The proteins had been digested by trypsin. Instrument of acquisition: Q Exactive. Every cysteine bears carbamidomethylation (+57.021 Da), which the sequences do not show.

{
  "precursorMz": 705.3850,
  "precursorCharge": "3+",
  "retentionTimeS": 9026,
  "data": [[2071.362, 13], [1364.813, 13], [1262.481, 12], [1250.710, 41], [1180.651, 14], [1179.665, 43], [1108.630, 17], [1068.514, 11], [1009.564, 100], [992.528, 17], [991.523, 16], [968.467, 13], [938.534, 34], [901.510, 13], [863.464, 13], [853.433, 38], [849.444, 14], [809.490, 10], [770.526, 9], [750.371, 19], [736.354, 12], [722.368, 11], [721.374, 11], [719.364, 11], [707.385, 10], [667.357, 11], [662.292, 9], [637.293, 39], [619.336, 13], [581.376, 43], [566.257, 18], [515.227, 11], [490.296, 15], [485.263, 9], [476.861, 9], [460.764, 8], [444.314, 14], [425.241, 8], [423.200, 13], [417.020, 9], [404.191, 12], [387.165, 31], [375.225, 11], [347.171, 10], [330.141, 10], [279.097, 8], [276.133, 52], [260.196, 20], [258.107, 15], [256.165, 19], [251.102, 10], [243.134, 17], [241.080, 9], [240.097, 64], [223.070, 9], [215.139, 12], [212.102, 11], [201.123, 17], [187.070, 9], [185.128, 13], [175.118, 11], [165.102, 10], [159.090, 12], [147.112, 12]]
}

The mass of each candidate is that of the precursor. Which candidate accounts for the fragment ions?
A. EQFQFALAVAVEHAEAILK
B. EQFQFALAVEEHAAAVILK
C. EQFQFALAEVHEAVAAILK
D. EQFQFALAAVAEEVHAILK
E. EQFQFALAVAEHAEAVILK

Best fit: D
Tally of matched b and y ions: 7 for A, 5 for B, 6 for C, 11 for D and 6 for E.

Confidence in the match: 90%
Identified fragments:
y1+: 147.11
y2+: 260.20
y4+: 444.31
y5+: 581.38
y7+: 809.49
y8+: 938.53
y9+: 1009.56
y10+: 1108.63
y11+: 1179.67
y12+: 1250.71
b2+: 258.11
y8-H2O++: 460.76
y9-NH3+: 992.53
b2-H2O+: 240.10
b2-NH3+: 241.08
b3-H2O+: 387.17
b4-H2O+: 515.23
b5-H2O+: 662.29
int AL: 185.13
int ALA: 256.17
int QF: 276.13
int QFA: 347.17
int QFQ: 404.19
int FQF: 423.20